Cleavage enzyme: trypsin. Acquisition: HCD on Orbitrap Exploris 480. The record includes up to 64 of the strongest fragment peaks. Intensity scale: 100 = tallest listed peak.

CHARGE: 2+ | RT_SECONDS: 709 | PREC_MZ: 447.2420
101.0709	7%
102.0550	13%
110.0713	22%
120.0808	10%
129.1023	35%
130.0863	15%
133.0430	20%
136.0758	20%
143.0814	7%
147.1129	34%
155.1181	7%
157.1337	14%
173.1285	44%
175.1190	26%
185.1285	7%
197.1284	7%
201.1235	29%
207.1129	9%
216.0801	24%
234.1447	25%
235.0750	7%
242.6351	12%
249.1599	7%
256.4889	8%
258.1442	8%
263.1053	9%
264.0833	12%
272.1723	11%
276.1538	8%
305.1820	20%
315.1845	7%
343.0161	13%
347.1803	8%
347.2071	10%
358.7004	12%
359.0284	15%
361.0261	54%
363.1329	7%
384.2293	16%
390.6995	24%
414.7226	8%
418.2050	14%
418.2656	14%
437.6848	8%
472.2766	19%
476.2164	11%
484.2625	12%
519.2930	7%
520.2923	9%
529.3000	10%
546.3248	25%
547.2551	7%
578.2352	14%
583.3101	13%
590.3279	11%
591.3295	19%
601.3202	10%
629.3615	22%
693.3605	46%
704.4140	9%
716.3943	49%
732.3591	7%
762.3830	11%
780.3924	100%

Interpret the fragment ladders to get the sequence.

The precursor, m/z 447.2420 with charge state 2+, has neutral mass 892.469 Da.

y series | from C-terminus | start H2O + H+ (19.018):
y1 147.1129: +128.0951 = K
y2 234.1447: +87.0318 = S
y3 305.1820: +71.0373 = A
y4 418.2656: +113.0836 = L/I
y5 546.3248: +128.0592 = Q
y6 693.3605: +147.0357 = M(+15.99)
y7 780.3924: +87.0319 = S
Remaining mass between the last y ion and MH+: 113.08 = L/I

b ladder, read from the N-terminal end, beginning with a proton (1.007):
b2 201.1235: +200.1162 = a gap that may be L/I + S, or T + V (this step gives no order)
b4 476.2164: +275.0929 = a gap that may be M(+15.99) + Q (this step gives no order)

It matches LSM[Oxidation]QLASK, which is 892.469 Da by calculation. The ladders do not distinguish L from I.

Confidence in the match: secure
Assigned peaks: y7+ at 780.3924, y7-CH4SO+ at 716.3943, y6+ at 693.3605, a2+ at 173.1285, y1-H2O+ at 129.1023, y1+ at 147.1129, b2+ at 201.1235, y5+ at 546.3248, y2+ at 234.1447, y7++ at 390.6995, y6-CH4SO+ at 629.3615, y3+ at 305.1820, y1-NH3+ at 130.0863, y4+ at 418.2656, y7-CH4SO++ at 358.7004, b4+ at 476.2164, y7-H2O+ at 762.3830, y5-NH3+ at 529.3000, y6++ at 347.1803, int SM[Oxidation]Q at 363.1329, y6-CH4SO++ at 315.1845, immonium Q at 101.0709